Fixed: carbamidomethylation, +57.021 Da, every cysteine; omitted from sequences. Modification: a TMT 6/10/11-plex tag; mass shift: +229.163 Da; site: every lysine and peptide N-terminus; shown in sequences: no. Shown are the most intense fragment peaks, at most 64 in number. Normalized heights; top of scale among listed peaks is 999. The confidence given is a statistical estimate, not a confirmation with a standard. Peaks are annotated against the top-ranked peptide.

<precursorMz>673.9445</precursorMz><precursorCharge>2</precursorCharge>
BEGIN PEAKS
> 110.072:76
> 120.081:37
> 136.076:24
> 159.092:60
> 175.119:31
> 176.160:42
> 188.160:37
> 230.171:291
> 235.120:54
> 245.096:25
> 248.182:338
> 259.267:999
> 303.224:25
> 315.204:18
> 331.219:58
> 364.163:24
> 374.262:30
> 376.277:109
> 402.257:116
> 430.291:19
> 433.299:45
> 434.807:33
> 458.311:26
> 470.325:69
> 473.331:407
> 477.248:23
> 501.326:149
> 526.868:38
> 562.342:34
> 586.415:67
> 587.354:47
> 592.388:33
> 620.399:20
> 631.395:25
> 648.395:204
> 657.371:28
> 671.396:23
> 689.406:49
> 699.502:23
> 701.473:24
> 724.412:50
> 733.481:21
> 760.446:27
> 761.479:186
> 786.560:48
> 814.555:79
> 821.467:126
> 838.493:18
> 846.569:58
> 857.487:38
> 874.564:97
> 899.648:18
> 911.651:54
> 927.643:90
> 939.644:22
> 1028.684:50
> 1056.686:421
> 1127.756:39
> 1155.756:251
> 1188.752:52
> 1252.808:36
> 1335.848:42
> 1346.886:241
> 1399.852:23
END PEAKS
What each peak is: y1 (376.28), y2 (473.33), y3 (586.42), y4 (699.50), y5 (846.57), b1 (331.22), b2 (402.26), b3 (501.33), b4 (648.40), b5 (761.48), b6 (874.56), a1 (303.22), a2 (374.26), a4 (620.40), a5 (733.48), precursor (1346.89), immonium F (120.08), cleaved tag (230.17)
Peptide call: TAVFLLPK 0.99
Calculated mass: 1345.8739 Da | Mass error: +0.4 ppm | Intensity explained: 36% | Backbone bonds with an ion: 7 of 7 | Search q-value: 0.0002 | From protein: Xylulose kinase (xylB, P39211) | Protein positions: 151-158 | Observed mass: 1345.874 Da | Order not shown by the fragments: none
Looks chimeric with: SITTGAAGSWSLSNLAPR, 3+, precursor 673.36. Ions: y1 (175.12), b2 (430.29), y6 (657.37), b5 (689.41), b6 (760.45), y8 (857.49)

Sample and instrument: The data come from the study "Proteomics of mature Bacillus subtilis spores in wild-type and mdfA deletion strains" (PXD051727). Species sampled: Bacillus subtilis PY79. Experimental condition: strain: PY79; material: mature spores; extract: high pH reversed-phase peptide fraction; fraction: 8. Protein digestion was performed with trypsin. Data were collected on Orbitrap Fusion.